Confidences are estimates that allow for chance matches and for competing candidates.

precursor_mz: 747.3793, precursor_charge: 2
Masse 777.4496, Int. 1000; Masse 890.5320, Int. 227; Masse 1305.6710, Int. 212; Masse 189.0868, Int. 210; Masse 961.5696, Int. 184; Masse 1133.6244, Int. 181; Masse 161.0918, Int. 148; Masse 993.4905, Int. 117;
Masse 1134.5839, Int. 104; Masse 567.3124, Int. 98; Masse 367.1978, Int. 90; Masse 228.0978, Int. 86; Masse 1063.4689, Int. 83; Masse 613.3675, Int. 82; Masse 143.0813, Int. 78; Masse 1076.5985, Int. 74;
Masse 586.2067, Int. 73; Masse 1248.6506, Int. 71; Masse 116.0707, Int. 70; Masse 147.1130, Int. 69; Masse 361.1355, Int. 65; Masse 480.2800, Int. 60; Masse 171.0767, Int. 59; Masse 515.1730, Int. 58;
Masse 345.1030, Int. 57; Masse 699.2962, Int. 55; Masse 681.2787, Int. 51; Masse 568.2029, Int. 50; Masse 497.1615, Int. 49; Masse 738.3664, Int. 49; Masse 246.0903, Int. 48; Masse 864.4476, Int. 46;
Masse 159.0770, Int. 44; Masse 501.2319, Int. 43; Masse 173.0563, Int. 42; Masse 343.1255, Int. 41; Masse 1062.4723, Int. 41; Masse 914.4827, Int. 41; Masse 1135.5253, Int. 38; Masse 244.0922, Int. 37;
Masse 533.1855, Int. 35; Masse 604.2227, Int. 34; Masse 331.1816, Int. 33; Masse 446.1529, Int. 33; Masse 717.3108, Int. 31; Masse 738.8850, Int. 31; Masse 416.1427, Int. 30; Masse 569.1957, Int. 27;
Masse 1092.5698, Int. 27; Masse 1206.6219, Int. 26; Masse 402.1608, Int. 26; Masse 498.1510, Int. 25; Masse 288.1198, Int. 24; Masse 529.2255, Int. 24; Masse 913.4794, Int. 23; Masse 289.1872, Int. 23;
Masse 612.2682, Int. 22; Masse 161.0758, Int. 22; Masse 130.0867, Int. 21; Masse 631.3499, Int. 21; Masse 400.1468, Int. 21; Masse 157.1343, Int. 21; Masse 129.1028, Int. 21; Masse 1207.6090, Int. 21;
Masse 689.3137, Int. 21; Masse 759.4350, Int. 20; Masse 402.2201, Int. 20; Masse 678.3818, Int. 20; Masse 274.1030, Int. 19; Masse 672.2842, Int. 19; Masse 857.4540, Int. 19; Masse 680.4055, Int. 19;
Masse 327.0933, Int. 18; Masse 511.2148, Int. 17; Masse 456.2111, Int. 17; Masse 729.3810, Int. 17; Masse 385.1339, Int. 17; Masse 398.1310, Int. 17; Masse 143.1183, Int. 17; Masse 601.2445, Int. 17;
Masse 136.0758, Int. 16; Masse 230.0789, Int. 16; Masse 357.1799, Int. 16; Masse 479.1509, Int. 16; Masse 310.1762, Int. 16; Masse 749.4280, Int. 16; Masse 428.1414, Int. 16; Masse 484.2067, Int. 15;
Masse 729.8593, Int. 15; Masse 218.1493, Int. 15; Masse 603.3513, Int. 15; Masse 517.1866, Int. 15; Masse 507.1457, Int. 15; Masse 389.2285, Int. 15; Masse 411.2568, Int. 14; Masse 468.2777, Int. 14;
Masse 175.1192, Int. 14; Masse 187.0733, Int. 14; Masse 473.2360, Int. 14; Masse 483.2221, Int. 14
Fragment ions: 777.4496 -> y7, 890.5320 -> y8, 1305.6710 -> y13, 189.0868 -> b2, 961.5696 -> y9, 1133.6244 -> y11, 161.0918 -> a2, 567.3124 -> y5, 367.1978 -> y3, 228.0978 -> b3-H2O, 1076.5985 -> y10, 586.2067 -> b7-H2O, 1248.6506 -> y12, 147.1130 -> y1, 361.1355 -> b4, 480.2800 -> y4, 171.0767 -> b2-H2O, 515.1730 -> b6-H2O, 345.1030 -> internal GDGD, 699.2962 -> b8-H2O, 738.3664 -> precursor-H2O²⁺, 159.0770 -> internal TG, 173.0563 -> internal GD, 343.1255 -> b4-H2O, 244.0922 -> internal GDA, 533.1855 -> b6, 604.2227 -> b7, 717.3108 -> b8, 130.0867 -> y1-NH3, 631.3499 -> internal PLSLGY, 400.1468 -> b5-H2O, 129.1028 -> y1-H2O, 689.3137 -> a8, 759.4350 -> y7-H2O, 274.1030 -> internal TGD, 680.4055 -> y6, 136.0758 -> immonium Y, 230.0789 -> internal GDG, 357.1799 -> internal GDAL, 310.1762 -> y2, 389.2285 -> y7²⁺, 187.0733 -> internal DA
Assignment: STGDGDALPLSLGYK, 0.99
Chemical formula: C65H104N16O24
Monoisotopic mass: 1492.7409 Da
Bond coverage: 13 of 14
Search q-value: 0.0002
Precursor neutral mass: 1492.744 Da
Residues the ladder does not order: S1-T2

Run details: The sample was prepared from Rattus norvegicus. The sample: strain: BXH6 recombinant inbred; material: liver; genotype: Tuft1 nonsense mutant. Cleavage enzyme: trypsin. The instrument in this experiment was Orbitrap Exploris 480; ions were fragmented by HCD.